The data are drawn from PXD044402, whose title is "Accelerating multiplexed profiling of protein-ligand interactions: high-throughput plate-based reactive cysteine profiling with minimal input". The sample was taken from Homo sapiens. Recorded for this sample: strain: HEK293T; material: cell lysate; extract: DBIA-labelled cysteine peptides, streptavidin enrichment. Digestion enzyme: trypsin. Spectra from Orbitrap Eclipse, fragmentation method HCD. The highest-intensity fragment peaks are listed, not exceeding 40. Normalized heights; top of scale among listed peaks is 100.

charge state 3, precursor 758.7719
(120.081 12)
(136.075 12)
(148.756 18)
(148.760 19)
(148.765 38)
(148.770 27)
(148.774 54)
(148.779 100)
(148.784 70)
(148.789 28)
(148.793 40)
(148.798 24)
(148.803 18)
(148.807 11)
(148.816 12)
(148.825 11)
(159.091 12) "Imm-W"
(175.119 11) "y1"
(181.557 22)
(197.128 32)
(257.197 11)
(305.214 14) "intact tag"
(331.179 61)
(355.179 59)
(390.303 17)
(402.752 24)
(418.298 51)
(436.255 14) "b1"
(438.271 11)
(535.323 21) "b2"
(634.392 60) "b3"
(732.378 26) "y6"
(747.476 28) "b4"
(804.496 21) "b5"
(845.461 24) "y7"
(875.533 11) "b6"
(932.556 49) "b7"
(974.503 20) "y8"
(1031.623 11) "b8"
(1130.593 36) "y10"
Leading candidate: [TMTpro]-MVVIGAGVIGVELGSVWQR
Probability: 99%
Other candidates: none
Chemical formula: C97[13C]7H173N25[15N]2O27S; Monoisotopic mass: 2273.2890 Da; Precursor mass error: +2.1 ppm; Source protein: Dihydrolipoyl dehydrogenase, mitochondrial (DLD, P09622); Location: 216-234; Precursor neutral mass: 2273.294 Da; Stretches of unproven order: G10-V11, G14-Q18